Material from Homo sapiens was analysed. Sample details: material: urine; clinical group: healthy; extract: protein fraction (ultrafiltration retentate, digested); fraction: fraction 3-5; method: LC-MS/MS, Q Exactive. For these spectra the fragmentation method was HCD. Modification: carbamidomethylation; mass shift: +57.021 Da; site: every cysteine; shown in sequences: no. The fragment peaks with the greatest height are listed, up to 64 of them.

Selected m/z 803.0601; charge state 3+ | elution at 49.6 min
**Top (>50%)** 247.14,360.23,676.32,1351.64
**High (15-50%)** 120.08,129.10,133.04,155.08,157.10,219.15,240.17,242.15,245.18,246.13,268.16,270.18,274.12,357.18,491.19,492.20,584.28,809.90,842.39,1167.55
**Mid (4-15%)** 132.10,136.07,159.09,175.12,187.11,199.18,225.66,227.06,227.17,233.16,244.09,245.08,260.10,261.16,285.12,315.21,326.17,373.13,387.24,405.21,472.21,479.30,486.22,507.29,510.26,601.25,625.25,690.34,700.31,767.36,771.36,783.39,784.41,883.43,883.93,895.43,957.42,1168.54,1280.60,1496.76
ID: (carb)-LLQDEFPGIPSPLDAAVECHR - secure
Mods: carbamylation on the N-terminus
Share of listed intensity explained: 50%
Species: Homo sapiens
Neutral mass: 2406.158 Da
Identified fragments: y1 at 175.12, y3 at 472.21, y4 at 601.25, y5 at 700.31, y6 at 771.36, y7 at 842.39, y8 at 957.42, y10 at 1167.55, y10++ at 584.28, y12 at 1351.64, y12++ at 676.32, y15++ at 809.90, y16++ at 883.43, b1 at 157.10, b2 at 270.18, a1 at 129.10, internal AAV at 242.15, internal PGI at 268.16, internal PLD at 326.17, internal LQD at 357.18, internal QDE at 373.13, internal LQDE at 486.22, internal PSPLD at 510.26, immonium F at 120.08, immonium C(cam) at 133.04, y16++ 13C at 883.93